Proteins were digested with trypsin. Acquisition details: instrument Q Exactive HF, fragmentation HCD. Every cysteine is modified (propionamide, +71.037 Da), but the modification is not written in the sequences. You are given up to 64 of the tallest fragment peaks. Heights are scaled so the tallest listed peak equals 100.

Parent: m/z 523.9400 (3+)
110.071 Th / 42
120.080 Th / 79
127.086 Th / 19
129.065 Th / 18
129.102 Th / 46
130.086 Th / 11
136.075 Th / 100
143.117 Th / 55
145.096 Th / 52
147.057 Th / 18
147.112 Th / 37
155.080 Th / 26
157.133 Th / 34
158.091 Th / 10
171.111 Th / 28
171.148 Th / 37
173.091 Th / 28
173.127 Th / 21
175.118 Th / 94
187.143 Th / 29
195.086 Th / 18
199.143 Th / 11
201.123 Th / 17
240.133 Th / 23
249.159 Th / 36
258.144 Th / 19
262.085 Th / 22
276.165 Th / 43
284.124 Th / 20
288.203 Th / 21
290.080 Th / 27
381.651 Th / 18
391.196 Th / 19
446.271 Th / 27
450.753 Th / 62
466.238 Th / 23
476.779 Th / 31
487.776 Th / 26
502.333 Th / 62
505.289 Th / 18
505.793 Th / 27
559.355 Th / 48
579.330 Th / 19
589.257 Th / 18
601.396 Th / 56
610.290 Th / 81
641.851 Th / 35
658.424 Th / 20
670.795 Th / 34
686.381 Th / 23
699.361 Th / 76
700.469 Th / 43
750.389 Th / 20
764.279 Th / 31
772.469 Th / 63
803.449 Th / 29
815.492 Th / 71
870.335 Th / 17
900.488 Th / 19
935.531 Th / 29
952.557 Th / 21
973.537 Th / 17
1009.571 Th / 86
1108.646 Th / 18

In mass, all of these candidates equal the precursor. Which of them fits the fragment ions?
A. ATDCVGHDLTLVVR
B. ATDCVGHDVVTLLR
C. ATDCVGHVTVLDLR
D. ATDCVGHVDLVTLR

(B)
The number of matched b and y ions is 12 for A, 15 for B, 11 for C and 12 for D.

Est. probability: 0.99
Fragment matches: 110.071 -> imm. H | 145.096 -> a2 | 155.080 -> b2-H2O | 158.091 -> y1-NH3 | 173.091 -> b2 | 175.118 -> y1 | 288.203 -> y2 | 476.779 -> y8(2+) | 502.333 -> y4 | 505.289 -> y9(2+) | 601.396 -> y5 | 641.851 -> y11(2+) | 699.361 -> y12(2+) | 700.469 -> y6 | 815.492 -> y7 | 870.335 -> b8 | 935.531 -> y8-NH3 | 952.557 -> y8 | 1009.571 -> y9 | 1108.646 -> y10